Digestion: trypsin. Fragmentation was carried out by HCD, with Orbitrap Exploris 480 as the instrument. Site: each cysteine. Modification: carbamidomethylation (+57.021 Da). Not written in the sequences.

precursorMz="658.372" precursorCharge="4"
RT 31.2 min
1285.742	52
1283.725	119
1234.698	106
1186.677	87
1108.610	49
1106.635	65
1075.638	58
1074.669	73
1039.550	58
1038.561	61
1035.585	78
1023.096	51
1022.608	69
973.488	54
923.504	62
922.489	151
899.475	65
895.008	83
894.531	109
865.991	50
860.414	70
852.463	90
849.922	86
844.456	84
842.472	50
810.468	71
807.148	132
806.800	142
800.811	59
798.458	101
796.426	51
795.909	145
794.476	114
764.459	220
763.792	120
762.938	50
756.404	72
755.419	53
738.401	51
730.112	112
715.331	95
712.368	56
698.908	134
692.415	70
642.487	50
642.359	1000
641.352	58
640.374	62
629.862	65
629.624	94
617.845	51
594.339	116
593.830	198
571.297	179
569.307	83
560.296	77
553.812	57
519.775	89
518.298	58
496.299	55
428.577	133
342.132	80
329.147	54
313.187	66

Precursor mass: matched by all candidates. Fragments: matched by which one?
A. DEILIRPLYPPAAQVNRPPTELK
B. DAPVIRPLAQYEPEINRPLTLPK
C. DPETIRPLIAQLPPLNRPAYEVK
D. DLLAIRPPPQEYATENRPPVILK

Choice C, DPETIRPLIAQLPPLNRPAYEVK.

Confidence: 99%
Labelled peaks: int(IAQ) at 313.187, b3 at 342.132, y11+++ at 428.577, b9++ at 518.298, b10++ at 553.812, y10++ at 593.830, b11++ at 617.845, y22++++ at 629.624, y17+++ at 640.374, y11++ at 642.359, y18+++ at 692.415, y12++ at 698.908, b6 at 712.368, y19+++ at 730.112, y13++ at 762.938, y20+++ at 763.792, y14++ at 798.458, y21+++ at 806.800, y7-H2O at 844.456, b8 at 922.489, b9 at 1035.585, b10 at 1106.635, y10 at 1186.677, b11 at 1234.698, y11 at 1283.725